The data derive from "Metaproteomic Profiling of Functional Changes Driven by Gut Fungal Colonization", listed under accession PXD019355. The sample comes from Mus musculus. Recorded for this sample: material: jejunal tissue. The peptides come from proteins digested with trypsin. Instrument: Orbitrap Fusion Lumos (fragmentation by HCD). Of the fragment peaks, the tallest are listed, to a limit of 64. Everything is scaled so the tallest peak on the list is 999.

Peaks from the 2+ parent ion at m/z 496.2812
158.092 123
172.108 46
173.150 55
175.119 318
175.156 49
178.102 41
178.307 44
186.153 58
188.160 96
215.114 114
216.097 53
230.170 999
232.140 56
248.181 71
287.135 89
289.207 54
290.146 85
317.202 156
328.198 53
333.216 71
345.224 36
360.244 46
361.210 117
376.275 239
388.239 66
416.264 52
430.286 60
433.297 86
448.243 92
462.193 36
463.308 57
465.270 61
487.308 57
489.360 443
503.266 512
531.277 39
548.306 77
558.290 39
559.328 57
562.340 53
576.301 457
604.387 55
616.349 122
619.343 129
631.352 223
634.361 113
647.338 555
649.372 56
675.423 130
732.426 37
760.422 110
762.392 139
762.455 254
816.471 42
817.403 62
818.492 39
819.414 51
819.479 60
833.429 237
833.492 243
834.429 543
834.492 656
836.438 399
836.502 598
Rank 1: (+229.16)-MSQALGR
Probability correct: 99%
Formula: C38[13C]4H75N12[15N]O12S
Calculated monoisotopic mass: 990.5483 Da
Mass error: -0.5 ppm
Bonds covered: 6 of 6
Precursor neutral mass: 990.548 Da
Labelled peaks:
158.092 123 y(1)-NH3
172.108 46 n/a
173.150 55 n/a
175.119 318 y(1)
175.156 49 n/a
178.102 41 n/a
178.307 44 n/a
186.153 58 n/a
188.160 96 n/a
215.114 114 y(2)-NH3
216.097 53 n/a
230.170 999 intact tag
232.140 56 y(2)
248.181 71 n/a
287.135 89 internal-SQA
289.207 54 n/a
290.146 85 n/a
317.202 156 n/a
328.198 53 y(3)-NH3
333.216 71 a(1)
345.224 36 y(3)
360.244 46 n/a
361.210 117 b(1)
376.275 239 n/a
388.239 66 n/a
416.264 52 y(4)
430.286 60 n/a
433.297 86 n/a
448.243 92 b(2)
462.193 36 n/a
463.308 57 n/a
465.270 61 n/a
487.308 57 n/a
489.360 443 n/a
503.266 512 n/a
531.277 39 n/a
548.306 77 a(3)
558.290 39 b(3)-H2O
559.328 57 n/a
562.340 53 n/a
576.301 457 b(3)
604.387 55 n/a
616.349 122 n/a
619.343 129 a(4)
631.352 223 y(6)
634.361 113 n/a
647.338 555 b(4)
649.372 56 n/a
675.423 130 n/a
732.426 37 a(5)
760.422 110 b(5)
762.392 139 n/a
762.455 254 n/a
816.471 42 n/a
817.403 62 n/a
818.492 39 n/a
819.414 51 n/a
819.479 60 n/a
833.429 237 n/a
833.492 243 n/a
834.429 543 n/a
834.492 656 n/a
836.438 399 n/a
836.502 598 n/a